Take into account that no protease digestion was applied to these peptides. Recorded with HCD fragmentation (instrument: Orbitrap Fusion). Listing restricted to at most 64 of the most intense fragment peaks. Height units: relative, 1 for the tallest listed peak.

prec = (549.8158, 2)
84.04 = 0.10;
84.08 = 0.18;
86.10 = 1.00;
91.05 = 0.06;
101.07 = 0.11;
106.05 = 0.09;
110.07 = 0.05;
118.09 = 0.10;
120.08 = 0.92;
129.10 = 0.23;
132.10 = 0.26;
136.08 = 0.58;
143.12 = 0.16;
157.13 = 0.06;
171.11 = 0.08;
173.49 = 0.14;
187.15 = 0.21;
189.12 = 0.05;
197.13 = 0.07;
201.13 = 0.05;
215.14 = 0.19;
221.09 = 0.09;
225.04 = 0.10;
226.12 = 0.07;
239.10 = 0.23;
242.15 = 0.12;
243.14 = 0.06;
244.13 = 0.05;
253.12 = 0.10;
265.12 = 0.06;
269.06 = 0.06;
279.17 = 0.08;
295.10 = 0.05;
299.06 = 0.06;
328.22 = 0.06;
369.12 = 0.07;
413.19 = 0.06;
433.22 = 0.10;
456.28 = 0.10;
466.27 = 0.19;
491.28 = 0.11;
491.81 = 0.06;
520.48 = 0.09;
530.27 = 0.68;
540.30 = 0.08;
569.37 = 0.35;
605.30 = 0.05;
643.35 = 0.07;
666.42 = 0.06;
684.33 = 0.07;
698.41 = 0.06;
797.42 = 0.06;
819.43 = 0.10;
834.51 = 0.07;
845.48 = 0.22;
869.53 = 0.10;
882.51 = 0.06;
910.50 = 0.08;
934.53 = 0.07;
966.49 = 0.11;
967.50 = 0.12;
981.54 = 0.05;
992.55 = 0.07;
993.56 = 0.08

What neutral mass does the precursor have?
It is 1097.617 Da, since (m/z − 1.00728) × 2 gives that value.

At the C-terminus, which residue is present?
Valine (V).

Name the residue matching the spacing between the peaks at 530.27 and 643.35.
Subtraction gives 113.08, which matches the residue mass of leucine or isoleucine (L/I) (113.08).

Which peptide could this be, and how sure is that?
{"TLLQLPPAM(ox)V": "firm, 99%"}

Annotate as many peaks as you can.
y1 118.09
y2 265.12
y4 433.22
y5 530.27
y6 643.35
b2 215.14
b3 328.22
b4 456.28
b5 569.37
b6 666.42
b8 834.51
b9 981.54
y2-CH4SO 201.13
y5-CH4SO 466.27
b2-H2O 197.13
a2 187.15
internal PPAM(ox) 413.19
imm(Q-NH3) 84.04
imm(L/I) 86.10
imm(Q) 101.07

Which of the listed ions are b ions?
b2, b3, b4, b5, b6, b8 and b9.

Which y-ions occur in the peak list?
y1, y2, y4, y5 and y6.

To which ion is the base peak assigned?
The identity of the m/z 86.10 peak is imm(L/I): the immonium ion of leucine or isoleucine.

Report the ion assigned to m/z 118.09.
m/z 118.09 is assigned as y1, that is, the last residue (V), charge 1+.